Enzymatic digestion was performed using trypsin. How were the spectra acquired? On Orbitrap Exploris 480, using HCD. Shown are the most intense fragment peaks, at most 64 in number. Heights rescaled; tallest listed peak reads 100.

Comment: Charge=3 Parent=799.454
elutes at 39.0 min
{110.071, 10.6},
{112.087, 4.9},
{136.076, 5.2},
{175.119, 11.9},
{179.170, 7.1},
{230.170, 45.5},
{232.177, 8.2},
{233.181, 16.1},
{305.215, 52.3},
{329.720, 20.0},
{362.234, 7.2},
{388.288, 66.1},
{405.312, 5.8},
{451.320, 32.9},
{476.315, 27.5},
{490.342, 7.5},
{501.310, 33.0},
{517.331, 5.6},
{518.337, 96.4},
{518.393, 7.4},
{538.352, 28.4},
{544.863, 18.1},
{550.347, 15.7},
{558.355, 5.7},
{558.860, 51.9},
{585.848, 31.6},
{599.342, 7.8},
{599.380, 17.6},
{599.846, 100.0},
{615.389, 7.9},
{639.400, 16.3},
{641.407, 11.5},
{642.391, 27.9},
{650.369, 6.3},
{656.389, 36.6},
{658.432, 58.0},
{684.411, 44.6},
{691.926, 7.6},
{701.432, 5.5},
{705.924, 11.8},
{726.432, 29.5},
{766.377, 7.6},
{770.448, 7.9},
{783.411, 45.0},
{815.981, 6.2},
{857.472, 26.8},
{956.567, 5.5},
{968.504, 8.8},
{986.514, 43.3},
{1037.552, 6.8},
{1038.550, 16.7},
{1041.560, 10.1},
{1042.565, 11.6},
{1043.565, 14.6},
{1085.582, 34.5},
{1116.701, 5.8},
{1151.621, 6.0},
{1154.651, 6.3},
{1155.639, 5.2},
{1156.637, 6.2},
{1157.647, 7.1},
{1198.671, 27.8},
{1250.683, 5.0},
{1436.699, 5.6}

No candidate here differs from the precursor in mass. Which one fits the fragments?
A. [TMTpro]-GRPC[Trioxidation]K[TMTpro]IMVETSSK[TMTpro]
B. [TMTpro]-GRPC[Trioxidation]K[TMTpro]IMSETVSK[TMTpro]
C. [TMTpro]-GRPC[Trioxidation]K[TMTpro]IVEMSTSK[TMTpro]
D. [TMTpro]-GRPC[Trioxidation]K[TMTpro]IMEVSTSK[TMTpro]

C fits best. Matched b and y ions stand at 12 for A, 11 for B, 16 for C and 13 for D.

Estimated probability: 90%
Fragment matches:
immonium R-NH3: 112.087
tag ion: 305.215
b1: 362.234
y1: 451.320
a2: 490.342
b2-NH3: 501.310
b2: 518.337
y2: 538.352
b5++: 599.846
b3: 615.389
y3: 639.400
b6++: 656.389
b7++: 705.924
y4: 726.432
b4: 766.377
b8++: 770.448
y9++: 815.981
y5: 857.472
y6-H2O: 968.504
y6: 986.514
y7: 1085.582
precursor++: 1198.671